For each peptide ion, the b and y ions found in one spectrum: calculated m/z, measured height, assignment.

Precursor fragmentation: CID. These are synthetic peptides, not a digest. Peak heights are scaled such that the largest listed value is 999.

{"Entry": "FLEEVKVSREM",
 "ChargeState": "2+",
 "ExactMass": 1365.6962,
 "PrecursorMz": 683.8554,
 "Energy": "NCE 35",
 "peakList": [[261.16,184,"b2"],[279.10,137,"y2"],[311.15,5,"y5(2+)"],[375.20,15,"y6(2+)"],[390.20,222,"b3"],[423.24,222,"b7(2+)"],[435.20,134,"y3"],[466.76,18,"b8(2+)"],[489.26,89,"y8(2+)"],[519.24,418,"b4"],[522.23,516,"y4"],[544.81,395,"b9(2+)"],[553.78,428,"y9(2+)"],[609.33,225,"b10(2+)"],[610.32,358,"y10(2+)"],[618.31,421,"b5"],[621.30,999,"y5"],[746.41,40,"b6"],[749.40,621,"y6"],[845.48,133,"b7"],[848.47,237,"y7"],[932.51,82,"b8"],[977.51,163,"y8"],[1088.61,88,"b9"],[1106.55,157,"y9"],[1217.65,11,"b10"],[1219.64,20,"y10"]]}

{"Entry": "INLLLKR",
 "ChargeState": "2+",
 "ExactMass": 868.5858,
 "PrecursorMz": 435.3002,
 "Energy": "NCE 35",
 "peakList": [[175.12,153,"y1"],[228.13,695,"b2"],[265.19,10,"y4(2+)"],[303.21,180,"y2"],[321.74,286,"y5(2+)"],[341.22,371,"b3"],[348.24,1,"b6(2+)"],[378.76,824,"y6(2+)"],[416.30,579,"y3"],[454.30,122,"b4"],[529.38,923,"y4"],[567.39,46,"b5"],[642.47,999,"y5"],[695.48,9,"b6"],[756.51,242,"y6"]]}

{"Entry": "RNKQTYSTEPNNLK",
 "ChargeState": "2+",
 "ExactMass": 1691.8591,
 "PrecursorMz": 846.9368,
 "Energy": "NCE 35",
 "peakList": [[260.20,8,"y2"],[271.15,9,"b2"],[374.24,40,"y3"],[399.25,26,"b3"],[408.22,1,"y7(2+)"],[488.28,19,"y4"],[527.30,34,"b4"],[533.26,12,"y9(2+)"],[554.77,8,"b9(2+)"],[583.79,5,"y10(2+)"],[585.34,475,"y5"],[603.30,9,"b10(2+)"],[628.35,36,"b5"],[647.82,4,"y11(2+)"],[660.32,20,"b11(2+)"],[714.38,33,"y6"],[717.34,152,"b12(2+)"],[768.89,9,"y13(2+)"],[773.88,173,"b13(2+)"],[791.42,116,"b6"],[815.43,52,"y7"],[878.45,38,"b7"],[902.46,76,"y8"],[979.50,62,"b8"],[1065.52,51,"y9"],[1108.54,999,"b9"],[1166.57,40,"y10"],[1205.59,19,"b10"],[1294.63,12,"y11"],[1319.63,55,"b11"],[1422.72,12,"y12"],[1433.68,40,"b12"],[1536.77,16,"y13"],[1546.76,17,"b13"]]}

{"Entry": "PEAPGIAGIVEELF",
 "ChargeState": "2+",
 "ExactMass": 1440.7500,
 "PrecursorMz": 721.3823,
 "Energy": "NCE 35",
 "peakList": [[227.10,31,"b2"],[279.17,121,"y2"],[298.14,119,"b3"],[395.19,61,"b4"],[408.21,36,"y3"],[452.21,66,"b5"],[537.26,105,"y4"],[565.30,429,"b6"],[636.32,999,"y5"],[636.34,999,"b7"],[693.36,647,"b8"],[806.43,696,"y7"],[806.44,696,"b9"],[877.47,272,"y8"],[905.51,202,"b10"],[990.55,11,"y9"],[1034.55,72,"b11"],[1047.57,8,"y10"],[1144.62,199,"y11"],[1163.59,263,"b12"],[1215.66,24,"y12"],[1276.68,81,"b13"]]}

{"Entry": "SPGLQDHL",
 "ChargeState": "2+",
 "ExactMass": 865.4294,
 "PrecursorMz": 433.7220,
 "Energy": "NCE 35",
 "peakList": [[132.10,5,"y1"],[185.09,155,"b2"],[242.11,75,"b3"],[256.63,8,"y4(2+)"],[269.16,44,"y2"],[313.17,10,"y5(2+)"],[341.68,41,"y6(2+)"],[355.20,127,"b4"],[368.17,217,"b7(2+)"],[384.19,88,"y3"],[390.21,999,"y7(2+)"],[483.26,24,"b5"],[512.25,272,"y4"],[598.28,30,"b6"],[625.33,100,"y5"],[682.35,586,"y6"],[735.34,67,"b7"],[779.40,21,"y7"]]}

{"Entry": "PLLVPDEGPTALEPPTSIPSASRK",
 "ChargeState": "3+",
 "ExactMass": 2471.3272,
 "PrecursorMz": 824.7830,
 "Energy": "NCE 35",
 "peakList": [[231.15,1,"y4(2+)"],[303.21,1,"y2"],[323.19,4,"y6(2+)"],[324.23,63,"b3"],[379.73,1,"y7(2+)"],[390.25,1,"y3"],[423.25,81,"y8(2+)"],[423.30,81,"b4"],[461.28,1,"y4"],[520.35,2,"b5"],[522.30,2,"y10(2+)"],[548.32,1,"y5"],[635.34,5,"y12(2+)"],[635.38,5,"b6"],[645.37,37,"y6"],[691.89,3,"y13(2+)"],[727.40,1,"y14(2+)"],[758.45,3,"y7"],[764.42,9,"b7"],[845.48,3,"y8"],[854.97,29,"y17(2+)"],[919.49,36,"y18(2+)"],[946.53,3,"y9"],[977.00,11,"y19(2+)"],[1019.54,2,"b10"],[1025.53,999,"y20(2+)"],[1043.58,7,"y10"],[1075.06,134,"y21(2+)"],[1090.58,6,"b11"],[1131.60,194,"y22(2+)"],[1140.64,49,"y11"],[1163.62,2,"b23(2+)"],[1188.14,15,"y23(2+)"],[1203.66,6,"b12"],[1269.68,5,"y12"],[1332.70,54,"b13"],[1382.76,2,"y13"],[1453.80,1,"y14"],[1627.86,1,"b16"],[1651.90,1,"y16"],[1827.97,1,"b18"]]}